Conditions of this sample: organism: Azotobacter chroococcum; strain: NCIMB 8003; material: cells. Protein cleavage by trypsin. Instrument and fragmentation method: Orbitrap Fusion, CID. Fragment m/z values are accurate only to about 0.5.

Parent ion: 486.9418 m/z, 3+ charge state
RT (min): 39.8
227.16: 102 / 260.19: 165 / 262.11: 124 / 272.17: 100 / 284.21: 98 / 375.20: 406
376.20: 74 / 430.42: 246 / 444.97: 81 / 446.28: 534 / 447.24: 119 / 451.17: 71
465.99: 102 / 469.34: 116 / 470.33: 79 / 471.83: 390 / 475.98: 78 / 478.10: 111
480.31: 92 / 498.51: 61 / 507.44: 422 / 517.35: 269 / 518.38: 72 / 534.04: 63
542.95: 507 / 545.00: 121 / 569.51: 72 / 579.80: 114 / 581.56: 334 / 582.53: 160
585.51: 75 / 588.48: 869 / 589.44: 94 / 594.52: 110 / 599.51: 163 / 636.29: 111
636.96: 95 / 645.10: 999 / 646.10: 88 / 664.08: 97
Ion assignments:
y2 +SR	262.11
y3 +L	375.20
y4 +A	446.28
y5 +A	517.35
y8++ +DKQ	444.97
y9++ +A	480.31
y10++ +E	545.00
y11++ +S	588.48
y12++ +I	645.10
b3 +GLI	284.21
b9++	471.83
b10++ +A	507.44
b11++ +A	542.95
b12++ +L	599.51
y3 isotope	376.20
y4 isotope	447.24
y5 isotope	518.38
Ranking:
* GLISEADKQAALSR - 0.99
Modifications: none; Formula: C61H107N19O22; Precursor error: +13.5 ppm; Share of listed intensity explained: 67%; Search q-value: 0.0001; Observed mass: 1457.804 Da; Stretches of unproven order: G1-L2, D7-Q9, S13-R14